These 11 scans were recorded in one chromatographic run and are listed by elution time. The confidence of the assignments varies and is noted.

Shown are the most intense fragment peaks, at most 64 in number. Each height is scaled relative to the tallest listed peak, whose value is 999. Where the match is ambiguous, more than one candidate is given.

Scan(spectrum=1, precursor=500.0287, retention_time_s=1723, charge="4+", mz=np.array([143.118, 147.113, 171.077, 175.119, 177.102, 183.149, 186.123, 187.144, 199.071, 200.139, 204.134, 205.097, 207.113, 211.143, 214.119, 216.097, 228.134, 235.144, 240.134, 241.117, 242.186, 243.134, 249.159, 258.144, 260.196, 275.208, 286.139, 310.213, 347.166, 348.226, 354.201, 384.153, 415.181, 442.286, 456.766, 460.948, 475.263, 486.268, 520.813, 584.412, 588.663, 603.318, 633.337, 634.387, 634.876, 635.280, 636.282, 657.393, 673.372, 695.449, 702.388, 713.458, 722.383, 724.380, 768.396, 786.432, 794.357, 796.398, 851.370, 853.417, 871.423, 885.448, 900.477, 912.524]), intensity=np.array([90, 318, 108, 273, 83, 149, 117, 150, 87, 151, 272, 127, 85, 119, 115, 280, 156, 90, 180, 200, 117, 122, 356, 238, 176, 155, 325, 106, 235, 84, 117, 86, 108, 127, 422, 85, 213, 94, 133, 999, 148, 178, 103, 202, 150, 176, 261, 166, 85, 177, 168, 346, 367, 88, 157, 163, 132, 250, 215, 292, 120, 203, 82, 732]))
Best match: TNQGTNINLKPIVQKGDR at M+1
Estimated confidence: 90%
Also possible: TNQGTNIN(+0.98)LKPIVQKGDR (prob. 5%)
A deamidated peptide is hard to tell from a heavier isotope of the unmodified one.
Labelled peaks (best match): y8 (912.524); y8²⁺ (456.766); b2 (216.097); y1 (175.119); y3 (347.166); y4 (475.263); y5 (603.318); y6 (702.388); y9²⁺ (520.813); int PIV (310.213); b2-NH3 (199.071); b4-NH3 (384.153); y12³⁺ (460.948)

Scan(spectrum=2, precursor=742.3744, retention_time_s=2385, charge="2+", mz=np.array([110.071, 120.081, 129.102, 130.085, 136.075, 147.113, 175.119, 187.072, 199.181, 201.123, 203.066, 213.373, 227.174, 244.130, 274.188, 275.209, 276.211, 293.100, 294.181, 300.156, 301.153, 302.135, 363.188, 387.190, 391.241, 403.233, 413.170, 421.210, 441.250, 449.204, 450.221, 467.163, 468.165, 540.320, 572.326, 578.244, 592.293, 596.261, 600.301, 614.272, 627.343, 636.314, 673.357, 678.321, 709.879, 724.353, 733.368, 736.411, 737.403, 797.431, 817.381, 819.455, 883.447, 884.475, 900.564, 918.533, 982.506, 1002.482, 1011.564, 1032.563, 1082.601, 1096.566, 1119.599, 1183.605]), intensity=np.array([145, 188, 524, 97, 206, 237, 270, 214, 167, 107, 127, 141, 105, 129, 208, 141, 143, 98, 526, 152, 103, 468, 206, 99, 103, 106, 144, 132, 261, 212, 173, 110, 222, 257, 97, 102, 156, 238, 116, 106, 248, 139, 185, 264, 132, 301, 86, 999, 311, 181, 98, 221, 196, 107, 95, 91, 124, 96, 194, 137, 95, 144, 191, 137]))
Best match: DALSNVM(+15.99)PHVEVR at M+1
Estimated confidence: 99%
Labelled peaks: y6 (736.411); y1 (175.119); y7-CH4SO (819.455); b2 (187.072); y2 (274.188); y7 (883.447); y10-CH4SO (1119.599); y10²⁺ (592.293); b3 (300.156); Imm-H (110.071); y9 (1096.566); y10 (1183.605); y9-CH4SO (1032.563); prec-CH4SO²⁺ (709.879); y8 (982.506); b6 (600.301); y3 (403.233); int SNV (301.153); b4 (387.190); prec-NH3²⁺ (733.368)

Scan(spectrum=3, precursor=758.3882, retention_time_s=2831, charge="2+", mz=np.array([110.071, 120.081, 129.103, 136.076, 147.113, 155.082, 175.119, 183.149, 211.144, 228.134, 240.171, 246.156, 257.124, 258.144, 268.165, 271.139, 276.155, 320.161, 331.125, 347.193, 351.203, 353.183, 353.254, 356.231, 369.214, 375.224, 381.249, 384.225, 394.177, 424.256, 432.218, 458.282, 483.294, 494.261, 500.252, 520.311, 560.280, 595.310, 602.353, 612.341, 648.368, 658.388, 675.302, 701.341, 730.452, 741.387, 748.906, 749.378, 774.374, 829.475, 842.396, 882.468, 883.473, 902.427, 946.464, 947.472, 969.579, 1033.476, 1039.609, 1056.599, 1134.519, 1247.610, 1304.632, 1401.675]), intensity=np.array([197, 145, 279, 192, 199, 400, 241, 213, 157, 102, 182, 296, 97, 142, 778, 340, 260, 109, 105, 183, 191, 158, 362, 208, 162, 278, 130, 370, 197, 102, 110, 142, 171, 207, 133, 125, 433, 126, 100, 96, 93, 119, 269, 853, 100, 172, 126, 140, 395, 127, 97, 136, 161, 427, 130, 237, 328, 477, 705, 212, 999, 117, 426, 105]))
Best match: IPGITMQVDQGEAR at M+1
Estimated confidence: 99%
Labelled peaks: y10 (1134.519); y13²⁺ (701.341); b3 (268.165); y9 (1033.476); y5 (560.280); y8 (902.427); y12 (1304.632); int PG (155.082); y7 (774.374); a4 (353.254); y2 (246.156); y6 (675.302); y1 (175.119); a2 (183.149); a3 (240.171); b7 (741.387); int PGIT (369.214); b2 (211.144); prec-NH3²⁺ (749.378); int PGITM (500.252); b4 (381.249); y11 (1247.610); y4 (432.218); y13 (1401.675); int QV (228.134)

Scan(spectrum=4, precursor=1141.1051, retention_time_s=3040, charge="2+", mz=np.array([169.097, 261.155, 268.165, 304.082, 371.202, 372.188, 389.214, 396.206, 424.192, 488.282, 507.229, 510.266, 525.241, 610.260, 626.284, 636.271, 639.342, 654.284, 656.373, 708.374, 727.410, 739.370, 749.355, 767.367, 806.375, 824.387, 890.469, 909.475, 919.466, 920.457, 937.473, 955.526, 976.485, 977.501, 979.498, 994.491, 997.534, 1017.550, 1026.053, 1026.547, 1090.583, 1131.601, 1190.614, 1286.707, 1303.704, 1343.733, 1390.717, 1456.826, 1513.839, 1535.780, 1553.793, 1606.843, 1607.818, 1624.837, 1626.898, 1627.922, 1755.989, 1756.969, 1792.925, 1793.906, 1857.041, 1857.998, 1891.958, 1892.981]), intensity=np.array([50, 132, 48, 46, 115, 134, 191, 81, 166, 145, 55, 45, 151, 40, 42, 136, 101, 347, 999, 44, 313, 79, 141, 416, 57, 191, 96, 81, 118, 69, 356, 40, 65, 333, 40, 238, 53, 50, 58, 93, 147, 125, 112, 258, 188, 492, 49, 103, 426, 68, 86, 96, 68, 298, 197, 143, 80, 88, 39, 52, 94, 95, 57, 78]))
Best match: TQGHTEIGLGPVISYAPAVQNK at M+1
Estimated confidence: 99%
Labelled peaks: y6 (656.373); y13 (1343.733); y15 (1513.839); b7 (767.367); b9 (937.473); b6 (654.284); y9 (977.501); y7 (727.410); b16 (1624.837); y12 (1286.707); b10 (994.491); y16 (1626.898); y3 (389.214); b8 (824.387); b13 (1303.704); b4 (424.192); b5 (525.241); y10 (1090.583); y4 (488.282); b7-H2O (749.355); b6-H2O (636.271); y3-NH3 (372.188); y2 (261.155); prec-H2O²⁺ (1131.601); b9-H2O (919.466); y3-H2O (371.202); b12 (1190.614); y14 (1456.826); y6-NH3 (639.342); b16-H2O (1606.843); y8 (890.469); y20²⁺+i (1026.547); b15 (1553.793); a9 (909.475); a7 (739.370); b9-NH3 (920.457); b15-H2O (1535.780); b16-NH3 (1607.818); b10-H2O (976.485); y20²⁺ (1026.053); b8-H2O (806.375); b5-H2O (507.229); y19²⁺ (997.534); y20-NH3²⁺ (1017.550); int AP (169.097); b14 (1390.717); int LGP (268.165); int PAVQN (510.266); a6 (626.284); b18 (1792.925)

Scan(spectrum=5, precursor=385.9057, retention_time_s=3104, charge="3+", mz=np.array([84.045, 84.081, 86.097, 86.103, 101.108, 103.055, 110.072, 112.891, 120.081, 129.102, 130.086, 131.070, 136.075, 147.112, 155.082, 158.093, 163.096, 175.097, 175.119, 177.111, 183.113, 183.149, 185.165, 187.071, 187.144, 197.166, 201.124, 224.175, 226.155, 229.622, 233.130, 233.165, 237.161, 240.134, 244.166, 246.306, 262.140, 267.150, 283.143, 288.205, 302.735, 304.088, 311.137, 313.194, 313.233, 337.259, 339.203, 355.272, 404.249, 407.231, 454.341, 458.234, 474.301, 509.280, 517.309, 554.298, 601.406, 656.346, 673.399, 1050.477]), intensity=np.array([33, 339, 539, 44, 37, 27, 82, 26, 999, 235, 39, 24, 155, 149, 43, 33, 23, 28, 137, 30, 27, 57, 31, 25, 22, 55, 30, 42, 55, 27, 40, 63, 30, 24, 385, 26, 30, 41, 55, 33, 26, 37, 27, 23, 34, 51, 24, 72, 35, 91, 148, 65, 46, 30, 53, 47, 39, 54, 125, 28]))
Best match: KLIVFFYPK at M+1
Estimated confidence: 99%
Labelled peaks: Imm-F (120.081); Imm-L/I (86.097); y2 (244.166); Imm-K-NH3 (84.081); y1-H2O (129.102); Imm-Y (136.075); y1 (147.112); b4 (454.341); y3 (407.231); b3 (355.272); y2-H2O (226.155); int FY-CO (283.143); b3-H2O (337.259); y4 (554.298); b2-H2O (224.175); b5 (601.406); y1-NH3 (130.086); a1 (101.108); int FY (311.137)

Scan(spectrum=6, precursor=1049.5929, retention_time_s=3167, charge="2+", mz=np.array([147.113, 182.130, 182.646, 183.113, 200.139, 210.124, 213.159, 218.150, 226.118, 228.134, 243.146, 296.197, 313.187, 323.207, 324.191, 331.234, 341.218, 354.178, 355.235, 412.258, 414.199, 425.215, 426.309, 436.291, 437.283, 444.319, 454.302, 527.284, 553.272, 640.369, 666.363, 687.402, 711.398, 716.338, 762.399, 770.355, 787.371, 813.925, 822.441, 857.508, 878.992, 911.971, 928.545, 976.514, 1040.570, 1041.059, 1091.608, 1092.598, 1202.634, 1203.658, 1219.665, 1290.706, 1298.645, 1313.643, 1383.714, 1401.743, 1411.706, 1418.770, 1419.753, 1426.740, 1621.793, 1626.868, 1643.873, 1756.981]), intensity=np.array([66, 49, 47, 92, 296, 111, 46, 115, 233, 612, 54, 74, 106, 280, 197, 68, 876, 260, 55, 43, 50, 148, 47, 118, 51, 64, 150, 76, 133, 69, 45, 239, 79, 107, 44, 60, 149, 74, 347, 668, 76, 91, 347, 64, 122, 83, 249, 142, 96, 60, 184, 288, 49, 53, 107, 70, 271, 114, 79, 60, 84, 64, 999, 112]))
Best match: QVILPQQAQYAPTSQLIAK at M+1
Estimated confidence: 99%
Labelled peaks: y15 (1643.873); b3 (341.218); y8 (857.508); b2 (228.134); y15²⁺ (822.441); y9 (928.545); a2 (200.139); y12 (1290.706); b3-H2O (323.207); int PQQ (354.178); y10 (1091.608); int PQ (226.118); b3-NH3 (324.191); y11 (1219.665); b4 (454.302); int PQQA (425.215); int PQQAQ (553.272); prec-NH3²⁺ (1040.570); b4-H2O (436.291); y2 (218.150); y13 (1418.770); b2-H2O (210.124); int PQQAQY (716.338); y11-NH3 (1202.634); y16²⁺ (878.992); int PTSQL (527.284); y15-NH3²⁺ (813.925); y13-NH3 (1401.743); int PTSQLI (640.369); y3 (331.234); y1 (147.113); y4 (444.319); int QLI (355.235); int PTSQ (414.199); y4-H2O (426.309); int VI (213.159)

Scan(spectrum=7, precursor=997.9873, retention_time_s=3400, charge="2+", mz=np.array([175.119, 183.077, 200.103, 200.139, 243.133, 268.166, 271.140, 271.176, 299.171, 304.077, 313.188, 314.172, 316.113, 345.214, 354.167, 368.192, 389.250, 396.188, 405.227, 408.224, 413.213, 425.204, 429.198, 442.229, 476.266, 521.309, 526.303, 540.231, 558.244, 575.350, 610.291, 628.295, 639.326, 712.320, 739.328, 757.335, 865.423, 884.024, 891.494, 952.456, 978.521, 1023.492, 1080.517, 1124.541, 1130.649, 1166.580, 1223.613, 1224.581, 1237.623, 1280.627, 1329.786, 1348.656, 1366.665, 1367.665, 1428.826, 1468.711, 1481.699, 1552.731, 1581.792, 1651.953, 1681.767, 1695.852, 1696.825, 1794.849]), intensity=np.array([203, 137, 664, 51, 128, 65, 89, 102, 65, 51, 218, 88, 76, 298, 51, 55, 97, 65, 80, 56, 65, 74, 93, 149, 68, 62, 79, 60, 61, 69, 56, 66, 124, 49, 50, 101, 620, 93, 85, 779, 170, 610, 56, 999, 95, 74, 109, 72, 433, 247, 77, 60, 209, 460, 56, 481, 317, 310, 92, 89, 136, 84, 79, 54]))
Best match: AQLEADELTASPEYAMVR at M+1
Estimated confidence: 99%
Labelled peaks: y10 (1124.541); y8 (952.456); b2 (200.103); y7 (865.423); y9 (1023.492); y12+i (1367.665); y11 (1237.623); y13 (1481.699); y14 (1552.731); b3 (313.188); y12 (1366.665); y1 (175.119); b4 (442.229); b2-NH3 (183.077); y15 (1681.767); int LE (243.133); y5 (639.326); b7 (757.335); int LEAD (429.198); int LEA (314.172); y3 (405.227); int EAD (316.113); b4-NH3 (425.204); y4 (476.266); b6 (628.295); y12-H2O (1348.656); y16 (1794.849); b7-H2O (739.328)

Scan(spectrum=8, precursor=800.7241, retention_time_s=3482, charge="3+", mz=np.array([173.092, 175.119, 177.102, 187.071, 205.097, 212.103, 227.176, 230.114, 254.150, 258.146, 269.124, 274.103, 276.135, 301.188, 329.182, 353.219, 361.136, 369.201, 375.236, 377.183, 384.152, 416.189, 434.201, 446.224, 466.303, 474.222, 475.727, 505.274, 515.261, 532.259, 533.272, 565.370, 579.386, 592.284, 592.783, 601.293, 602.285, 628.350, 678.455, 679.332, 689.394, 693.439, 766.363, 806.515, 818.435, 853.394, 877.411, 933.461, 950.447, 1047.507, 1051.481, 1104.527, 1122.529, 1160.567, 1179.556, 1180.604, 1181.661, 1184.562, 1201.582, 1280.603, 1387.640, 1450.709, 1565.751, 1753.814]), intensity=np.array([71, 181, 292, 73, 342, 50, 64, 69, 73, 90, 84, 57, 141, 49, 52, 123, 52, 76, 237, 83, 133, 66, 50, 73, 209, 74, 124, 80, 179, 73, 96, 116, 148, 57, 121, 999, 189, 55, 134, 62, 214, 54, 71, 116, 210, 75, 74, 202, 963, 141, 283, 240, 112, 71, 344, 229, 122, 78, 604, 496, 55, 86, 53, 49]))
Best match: GFATGVISTDGITGATPSSFYGHR at M+1
Estimated confidence: 99%
Labelled peaks: y8 (950.447); y12 (1280.603); y11 (1179.556); b2 (205.097); a2 (177.102); y10-H2O (1104.527); y1 (175.119); b6-H2O (515.261); b3 (276.135); y8²⁺ (475.727); y10 (1122.529); b6 (533.272); int TGV (258.146); y14 (1450.709); b4 (377.183); a6 (505.274); y3 (369.201); y7 (853.394); y17²⁺ (877.411); y4 (532.259); int AT (173.092); y6 (766.363); int ATG (230.114); b5-H2O (416.189); y5 (679.332); int TDG (274.103); b7-H2O (628.350); int STDG (361.136); int ATGV (329.182); b5 (434.201); int ATG-H2O (212.103); y17 (1753.814)

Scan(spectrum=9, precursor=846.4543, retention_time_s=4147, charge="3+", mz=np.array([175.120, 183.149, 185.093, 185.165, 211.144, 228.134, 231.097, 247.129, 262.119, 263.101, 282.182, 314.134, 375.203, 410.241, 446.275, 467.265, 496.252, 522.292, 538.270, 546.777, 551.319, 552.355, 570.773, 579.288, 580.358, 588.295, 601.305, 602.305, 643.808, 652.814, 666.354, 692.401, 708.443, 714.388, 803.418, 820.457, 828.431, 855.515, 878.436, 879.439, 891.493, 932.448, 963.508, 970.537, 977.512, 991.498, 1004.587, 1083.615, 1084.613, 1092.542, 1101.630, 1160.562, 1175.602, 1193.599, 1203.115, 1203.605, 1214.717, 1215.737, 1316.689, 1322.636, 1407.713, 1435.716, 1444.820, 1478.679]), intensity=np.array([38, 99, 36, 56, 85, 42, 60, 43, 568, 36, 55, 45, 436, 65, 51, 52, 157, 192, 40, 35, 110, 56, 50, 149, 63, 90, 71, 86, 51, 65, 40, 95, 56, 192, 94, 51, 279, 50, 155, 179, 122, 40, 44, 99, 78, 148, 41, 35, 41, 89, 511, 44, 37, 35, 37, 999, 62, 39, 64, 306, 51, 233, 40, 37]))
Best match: RQTNTINYTTELPLAQGIKFDL at M+1
Estimated confidence: 70%
Also possible: RQTNTINYTTELPLAQGIKFDI at M+1 (prob. 30%)
I/L variants: identical fragment masses.
Labelled peaks (best match): y10 (1101.630); b11 (1322.636); b7 (828.431); b12 (1435.716); b6 (714.388); y4 (522.292); b8²⁺ (496.252); b8 (991.498); y8 (891.493); y10²⁺ (551.319); int LP-CO (183.149); y6 (692.401); b10-H2O²⁺ (588.295); b9 (1092.542); b5+i (602.305); int LP (211.144); b5 (601.305); int PLAQ (410.241); b11-H2O²⁺ (652.814); y11 (1214.717); int TE (231.097); int PLA (282.182); int PLAQG (467.265); int GIKF (446.275); y7 (820.457); a8 (963.508); y2 (247.129); int IN (228.134); y9 (1004.587); y10-NH3 (1084.613); y13 (1444.820); b21²⁺ (1203.115); int FD (263.101); b9²⁺ (546.777); b10 (1193.599); y10-H2O (1083.615)

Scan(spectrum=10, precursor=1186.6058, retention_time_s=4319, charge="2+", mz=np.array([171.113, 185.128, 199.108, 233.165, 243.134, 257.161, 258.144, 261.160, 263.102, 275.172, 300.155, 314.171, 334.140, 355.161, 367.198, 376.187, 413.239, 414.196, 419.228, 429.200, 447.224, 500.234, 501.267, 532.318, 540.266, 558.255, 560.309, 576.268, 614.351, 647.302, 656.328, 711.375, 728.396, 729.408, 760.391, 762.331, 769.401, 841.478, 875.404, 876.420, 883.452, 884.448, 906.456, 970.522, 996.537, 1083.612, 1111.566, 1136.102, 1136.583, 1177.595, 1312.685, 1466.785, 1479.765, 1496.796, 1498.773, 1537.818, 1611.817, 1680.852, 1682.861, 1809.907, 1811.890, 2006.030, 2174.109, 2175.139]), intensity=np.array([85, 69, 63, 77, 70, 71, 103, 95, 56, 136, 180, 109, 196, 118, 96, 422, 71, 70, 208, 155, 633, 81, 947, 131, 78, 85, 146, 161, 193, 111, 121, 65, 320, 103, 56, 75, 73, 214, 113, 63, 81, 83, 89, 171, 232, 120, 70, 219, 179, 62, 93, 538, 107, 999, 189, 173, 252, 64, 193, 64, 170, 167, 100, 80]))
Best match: IFDAIEADPSTQLEINLPEQK at M+1
Estimated confidence: 99%
Labelled peaks: y13 (1496.796); y4 (501.267); b4 (447.224); b3 (376.187); y6 (728.396); y14 (1611.817); y7 (841.478); a4 (419.228); int FDA (334.140); y15 (1682.861); y5 (614.351); int DAI (300.155); y8 (970.522); y16 (1811.890); int DAIE (429.200); b5 (560.309); y2 (275.172); int PSTQLE (656.328); y9 (1083.612); int PEQ (355.161); int AIE (314.171); y13-NH3 (1479.765); y2-NH3 (258.144); b2 (261.160); y16²⁺ (906.456); a2 (233.165); y2-H2O (257.161); int IE (243.134); int PSTQ (414.196); int AI (185.128); prec-NH3²⁺ (1177.595); int FD (263.102); b7 (760.391)

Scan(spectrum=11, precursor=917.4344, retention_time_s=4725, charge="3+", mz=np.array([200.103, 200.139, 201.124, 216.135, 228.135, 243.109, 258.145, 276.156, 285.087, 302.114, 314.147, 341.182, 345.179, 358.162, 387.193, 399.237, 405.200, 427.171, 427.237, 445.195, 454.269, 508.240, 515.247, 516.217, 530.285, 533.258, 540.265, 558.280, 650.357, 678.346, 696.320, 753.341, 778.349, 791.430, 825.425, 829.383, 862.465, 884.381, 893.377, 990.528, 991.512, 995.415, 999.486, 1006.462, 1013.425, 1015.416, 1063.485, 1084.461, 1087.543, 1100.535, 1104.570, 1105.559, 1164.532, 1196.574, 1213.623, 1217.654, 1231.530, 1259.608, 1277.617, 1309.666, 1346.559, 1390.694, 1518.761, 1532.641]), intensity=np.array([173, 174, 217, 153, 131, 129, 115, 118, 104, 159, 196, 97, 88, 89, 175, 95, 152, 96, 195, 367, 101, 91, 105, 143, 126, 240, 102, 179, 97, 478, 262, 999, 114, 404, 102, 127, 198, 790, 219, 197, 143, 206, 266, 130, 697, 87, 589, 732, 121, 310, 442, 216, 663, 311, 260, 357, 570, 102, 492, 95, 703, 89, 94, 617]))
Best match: SKEYGIIAQNIWDFAEMGYQEEK at M+1
Estimated confidence: 99%
Labelled peaks: y6 (753.341); y7 (884.381); y9 (1084.461); y11 (1346.559); y8 (1013.425); b20-NH3²⁺ (1164.532); y12 (1532.641); y10 (1231.530); b6 (678.346); b10 (1104.570); b7 (791.430); b11 (1217.654); y5 (696.320); y4 (533.258); y8-H2O (995.415); b8 (862.465); b9 (990.528); int AQN (314.147); int NI-CO (200.139); int AQ (200.103); int WD (302.114); b2 (216.135); y3 (405.200); int NI (228.135); int QN (243.109); b10-NH3 (1087.543); y2 (276.156); y2-H2O (258.145); y4-H2O (515.247); b13 (1518.761); b4 (508.240); b3 (345.179)

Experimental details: The sample derives from Maribacter sp. MAR_2009_72. Experimental condition: strain: MAR_2009_72 (DSM 29384); material: cells; medium: HaHa_100V with 0.3 g/L casamino acids; treatment: galactose; dose: 2 g/L; time: harvest at OD600 0.25. The proteins had been digested by trypsin. Fragmentation: HCD; instrument: Q Exactive HF.